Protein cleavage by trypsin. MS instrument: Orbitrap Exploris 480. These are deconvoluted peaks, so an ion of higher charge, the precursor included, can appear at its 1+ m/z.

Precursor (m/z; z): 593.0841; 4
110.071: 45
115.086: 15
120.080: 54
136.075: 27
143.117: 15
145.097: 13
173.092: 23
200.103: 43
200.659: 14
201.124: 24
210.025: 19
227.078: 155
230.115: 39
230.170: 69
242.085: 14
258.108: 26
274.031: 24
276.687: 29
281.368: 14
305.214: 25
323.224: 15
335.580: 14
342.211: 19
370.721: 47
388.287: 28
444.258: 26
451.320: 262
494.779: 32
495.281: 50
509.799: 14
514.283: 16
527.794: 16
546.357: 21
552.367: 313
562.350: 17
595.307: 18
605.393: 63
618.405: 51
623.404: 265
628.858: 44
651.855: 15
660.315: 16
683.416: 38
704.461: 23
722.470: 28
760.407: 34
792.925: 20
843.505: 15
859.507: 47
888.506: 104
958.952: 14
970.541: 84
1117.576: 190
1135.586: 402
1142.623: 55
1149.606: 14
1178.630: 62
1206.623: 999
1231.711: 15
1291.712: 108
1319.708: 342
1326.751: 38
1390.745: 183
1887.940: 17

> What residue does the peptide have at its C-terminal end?
Residue: lysine (K).

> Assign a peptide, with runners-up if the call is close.
#1 [TMTpro]-AGLHGFTM[Oxidation]ALAQEVATK[TMTpro], confident

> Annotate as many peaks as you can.
- imm(H), 110.071
- imm(F), 120.080
- int AT-CO, 145.097
- int AT, 173.092
- int AQ, 200.103
- int QE-CO, 230.115
- int QE, 258.108
- y2++, 276.687
- whole tag, 305.214
- b4++, 342.211
- b5++, 370.721
- b6++, 444.258
- y1, 451.320
- b7++, 494.779
- b3, 546.357
- y2, 552.367
- y3-H2O, 605.393
- y3, 623.404
- b4, 683.416
- y4-H2O, 704.461
- y4, 722.470
- b7-H2O, 970.541
- b8-H2O, 1117.576
- b8, 1135.586
- b9-CH4SO, 1142.623
- a9, 1178.630
- b9, 1206.623
- a10, 1291.712
- b10, 1319.708
- b11-CH4SO, 1326.751
- b11, 1390.745

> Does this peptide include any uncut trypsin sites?
No site was missed.